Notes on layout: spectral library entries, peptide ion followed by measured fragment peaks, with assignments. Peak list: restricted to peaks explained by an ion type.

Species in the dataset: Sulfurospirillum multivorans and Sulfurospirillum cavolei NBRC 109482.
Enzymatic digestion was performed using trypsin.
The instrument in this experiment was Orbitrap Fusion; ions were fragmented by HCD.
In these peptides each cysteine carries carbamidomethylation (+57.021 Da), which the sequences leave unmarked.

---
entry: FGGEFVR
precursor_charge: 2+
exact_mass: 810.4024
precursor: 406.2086
peak_list:
- Mz: 664.343
  ab: 100
  label: "y6+"
- Mz: 607.321
  ab: 36
  label: "y5+"
- Mz: 175.119
  ab: 19
  label: "y1+"
- Mz: 421.257
  ab: 19
  label: "y3+"
- Mz: 177.102
  ab: 15
  label: "a2+"
- Mz: 205.097
  ab: 14
  label: "b2+"
- Mz: 244.093
  ab: 7
  label: "internal GGE"
- Mz: 257.161
  ab: 6
  label: "y2-NH3+"
- Mz: 391.162
  ab: 6
  label: "b4+"
- Mz: 550.300
  ab: 5
  label: "y4+"
- Mz: 404.230
  ab: 4
  label: "y3-NH3+"
- Mz: 274.188
  ab: 4
  label: "y2+"
- Mz: 334.140
  ab: 4
  label: "internal GEF"
- Mz: 262.119
  ab: 4
  label: "b3+"
- Mz: 363.167
  ab: 3
  label: "a4+"
- Mz: 647.315
  ab: 3
  label: "y6-NH3+"
- Mz: 219.149
  ab: 3
  label: "internal FV-CO"
- Mz: 158.093
  ab: 3
  label: "y1-NH3+"
- Mz: 646.333
  ab: 3
  label: "y6-H2O+"
- Mz: 187.072
  ab: 3
  label: "internal GE"
- Mz: 247.144
  ab: 2
  label: "internal FV"
- Mz: 277.119
  ab: 2
  label: "internal EF"
- Mz: 532.289
  ab: 2
  label: "y4-H2O+"
- Mz: 159.077
  ab: 1
  label: "internal GE-CO"
- Mz: 590.294
  ab: 1
  label: "y5-NH3+"
Confidence: firm, 99%

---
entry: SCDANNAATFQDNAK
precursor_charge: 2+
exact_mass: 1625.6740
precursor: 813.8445
peak_list:
- Mz: 894.432
  ab: 100
  label: "y8+"
- Mz: 823.395
  ab: 80
  label: "y7+"
- Mz: 363.097
  ab: 63
  label: "b3+"
- Mz: 965.470
  ab: 54
  label: "y9+"
- Mz: 722.347
  ab: 51
  label: "y6+"
- Mz: 248.070
  ab: 40
  label: "b2+"
- Mz: 1079.512
  ab: 37
  label: "y10+"
- Mz: 1193.555
  ab: 34
  label: "y11+"
- Mz: 447.220
  ab: 33
  label: "y4+"
- Mz: 575.279
  ab: 28
  label: "y5+"
- Mz: 645.193
  ab: 27
  label: "b6-NH3+"
- Mz: 434.134
  ab: 20
  label: "b4+"
- Mz: 1379.619
  ab: 19
  label: "y13+"
- Mz: 332.193
  ab: 19
  label: "y3+"
- Mz: 716.230
  ab: 18
  label: "b7-NH3+"
- Mz: 129.102
  ab: 17
  label: "y1-H2O+"
- Mz: 558.252
  ab: 14
  label: "y5-NH3+"
- Mz: 1264.592
  ab: 14
  label: "y12+"
- Mz: 147.113
  ab: 14
  label: "y1+"
- Mz: 733.258
  ab: 13
  label: "b7+"
- Mz: 347.102
  ab: 11
  label: "internal CDA"
- Mz: 548.177
  ab: 10
  label: "b5+"
- Mz: 218.150
  ab: 10
  label: "y2+"
- Mz: 276.064
  ab: 10
  label: "internal CD"
- Mz: 220.075
  ab: 10
  label: "a2+"
- Mz: 1176.529
  ab: 8
  label: "y11-NH3+"
- Mz: 531.151
  ab: 8
  label: "b5-NH3+"
- Mz: 1062.485
  ab: 8
  label: "y10-NH3+"
- Mz: 1362.595
  ab: 8
  label: "y13-NH3+"
- Mz: 805.334
  ab: 6
  label: "prec-NH3++"
- Mz: 300.130
  ab: 6
  label: "internal ANN"
- Mz: 806.368
  ab: 6
  label: "y7-NH3+"
- Mz: 130.086
  ab: 5
  label: "y1-NH3+"
- Mz: 406.138
  ab: 5
  label: "a4+"
- Mz: 662.220
  ab: 5
  label: "b6+"
- Mz: 877.411
  ab: 5
  label: "y8-NH3+"
- Mz: 715.248
  ab: 5
  label: "b7-H2O+"
- Mz: 530.165
  ab: 5
  label: "b5-H2O+"
- Mz: 1247.568
  ab: 5
  label: "y12-NH3+"
Confidence: firm, 99%

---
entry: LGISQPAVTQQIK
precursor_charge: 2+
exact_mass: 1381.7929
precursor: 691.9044
peak_list:
- Mz: 884.521
  ab: 100
  label: "y8+"
- Mz: 617.363
  ab: 16
  label: "y5+"
- Mz: 1099.612
  ab: 15
  label: "y10+"
- Mz: 442.764
  ab: 11
  label: "y8++"
- Mz: 216.098
  ab: 11
  label: "internal SQ"
- Mz: 284.197
  ab: 8
  label: "b3+"
- Mz: 388.256
  ab: 8
  label: "y3+"
- Mz: 386.204
  ab: 8
  label: "internal GISQ"
- Mz: 371.229
  ab: 8
  label: "b4+"
- Mz: 625.331
  ab: 8
  label: "internal PAVTQQ"
- Mz: 129.102
  ab: 7
  label: "y1-H2O+"
- Mz: 499.288
  ab: 7
  label: "b5+"
- Mz: 171.113
  ab: 7
  label: "b2+"
- Mz: 995.553
  ab: 7
  label: "b10+"
- Mz: 716.431
  ab: 7
  label: "y6+"
- Mz: 787.469
  ab: 7
  label: "y7+"
- Mz: 353.218
  ab: 6
  label: "b4-H2O+"
- Mz: 258.145
  ab: 6
  label: "internal GIS"
- Mz: 497.788
  ab: 5
  label: "y9-H2O++"
- Mz: 147.113
  ab: 5
  label: "y1+"
- Mz: 481.277
  ab: 4
  label: "b5-H2O+"
- Mz: 201.123
  ab: 4
  label: "internal IS"
- Mz: 471.293
  ab: 4
  label: "a5+"
- Mz: 311.171
  ab: 4
  label: "internal ISQ-H2O"
- Mz: 1012.580
  ab: 4
  label: "y9+"
- Mz: 516.315
  ab: 4
  label: "y4+"
- Mz: 143.118
  ab: 4
  label: "a2+"
- Mz: 329.182
  ab: 4
  label: "internal ISQ"
- Mz: 482.262
  ab: 3
  label: "b5-NH3+"
- Mz: 370.245
  ab: 3
  label: "y3-H2O+"
- Mz: 358.172
  ab: 3
  label: "internal TQQ"
- Mz: 497.272
  ab: 3
  label: "internal PAVTQ"
- Mz: 240.134
  ab: 3
  label: "internal GIS-H2O"
- Mz: 268.166
  ab: 2
  label: "internal PAV"
- Mz: 198.087
  ab: 2
  label: "internal SQ-H2O"
- Mz: 867.494
  ab: 2
  label: "b9+"
- Mz: 1082.586
  ab: 2
  label: "y10-NH3+"
- Mz: 130.086
  ab: 2
  label: "y1-NH3+"
- Mz: 471.257
  ab: 2
  label: "internal TQQI"
- Mz: 169.097
  ab: 2
  label: "internal PA"
- Mz: 260.197
  ab: 2
  label: "y2+"
- Mz: 866.512
  ab: 2
  label: "y8-H2O+"
- Mz: 994.569
  ab: 1
  label: "y9-H2O+"
- Mz: 343.234
  ab: 1
  label: "a4+"
Confidence: firm, 99%

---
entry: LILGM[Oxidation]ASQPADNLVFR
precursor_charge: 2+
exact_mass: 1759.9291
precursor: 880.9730
peak_list:
- Mz: 931.501
  ab: 100
  label: "y8+"
- Mz: 1146.592
  ab: 27
  label: "y10+"
- Mz: 199.180
  ab: 26
  label: "a2+"
- Mz: 120.081
  ab: 26
  label: "immonium F"
- Mz: 227.175
  ab: 26
  label: "b2+"
- Mz: 1217.629
  ab: 16
  label: "y11+"
- Mz: 175.119
  ab: 15
  label: "y1+"
- Mz: 1421.686
  ab: 11
  label: "y13+"
- Mz: 1059.559
  ab: 11
  label: "y9+"
- Mz: 648.383
  ab: 10
  label: "y5+"
- Mz: 1200.612
  ab: 9
  label: "y11-NH3+"
- Mz: 318.148
  ab: 9
  label: "internal LGM[Oxidation]"
- Mz: 322.187
  ab: 9
  label: "y2+"
- Mz: 1357.684
  ab: 8
  label: "y13-CH4SO+"
- Mz: 421.256
  ab: 7
  label: "y3+"
- Mz: 1042.534
  ab: 6
  label: "y9-NH3+"
Confidence: firm, 99%

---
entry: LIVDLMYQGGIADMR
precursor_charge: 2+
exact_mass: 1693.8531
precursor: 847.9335
peak_list:
- Mz: 1010.473
  ab: 100
  label: "y9+"
- Mz: 199.180
  ab: 95
  label: "a2+"
- Mz: 227.175
  ab: 76
  label: "b2+"
- Mz: 719.351
  ab: 72
  label: "y7+"
- Mz: 306.159
  ab: 66
  label: "y2+"
- Mz: 1141.513
  ab: 63
  label: "y10+"
- Mz: 441.271
  ab: 41
  label: "b4+"
- Mz: 1369.625
  ab: 40
  label: "y12+"
- Mz: 136.076
  ab: 38
  label: "immonium Y"
- Mz: 1468.693
  ab: 33
  label: "y13+"
- Mz: 328.187
  ab: 29
  label: "internal IVD"
- Mz: 1254.598
  ab: 24
  label: "y11+"
- Mz: 662.330
  ab: 17
  label: "y6+"
- Mz: 243.109
  ab: 16
  label: "internal QGG"
- Mz: 492.224
  ab: 14
  label: "y4+"
- Mz: 175.119
  ab: 13
  label: "y1+"
- Mz: 360.159
  ab: 13
  label: "internal DLM"
- Mz: 830.381
  ab: 10
  label: "y8-NH3+"
- Mz: 526.360
  ab: 10
  label: "a5+"
- Mz: 201.123
  ab: 9
  label: "internal DL-CO"
- Mz: 229.118
  ab: 9
  label: "internal DL"
- Mz: 421.186
  ab: 8
  label: "y3+"
- Mz: 554.356
  ab: 8
  label: "b5+"
- Mz: 459.227
  ab: 8
  label: "internal VDLM"
- Mz: 413.276
  ab: 7
  label: "a4+"
Confidence: firm, 99%